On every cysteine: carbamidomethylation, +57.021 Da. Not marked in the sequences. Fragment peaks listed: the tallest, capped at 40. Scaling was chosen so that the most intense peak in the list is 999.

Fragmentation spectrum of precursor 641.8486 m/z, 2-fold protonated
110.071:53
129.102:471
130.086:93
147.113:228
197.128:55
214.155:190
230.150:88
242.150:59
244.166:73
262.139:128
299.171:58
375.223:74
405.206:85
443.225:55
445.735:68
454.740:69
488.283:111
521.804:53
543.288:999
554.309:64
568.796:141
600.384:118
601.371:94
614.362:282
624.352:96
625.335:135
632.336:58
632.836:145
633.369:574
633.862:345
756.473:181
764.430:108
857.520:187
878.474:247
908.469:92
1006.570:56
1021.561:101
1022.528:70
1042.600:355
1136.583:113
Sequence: APRPHYSVLDK (confidence 0.90)
Formula: C58H91N17O16
Precursor error: -0.3 ppm
Cleavages seen: 4 of 10
Order not fixed by the main ion series: A1-S7
Peaks accounted for:
110.071,immonium H
129.102,y1-H2O
130.086,y1-NH3
147.113,y1
262.139,y2
375.223,y3
405.206,b7(2+)
445.735,b8-H2O(2+)
454.740,b8(2+)
568.796,b10(2+)
908.469,b8
1021.561,b9
1136.583,b10
Looks chimeric with: QIGQTGVTVRPK [z=2] - b2 242.150, y2 244.166, b3 299.171, y5 600.384, y7 756.473, y8 857.520, y10 1042.600

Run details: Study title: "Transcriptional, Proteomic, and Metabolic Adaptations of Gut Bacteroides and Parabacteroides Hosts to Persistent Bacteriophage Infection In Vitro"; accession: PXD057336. The proteins had been digested by trypsin. Spectra were acquired by HCD fragmentation; the instrument was Orbitrap Exploris 480.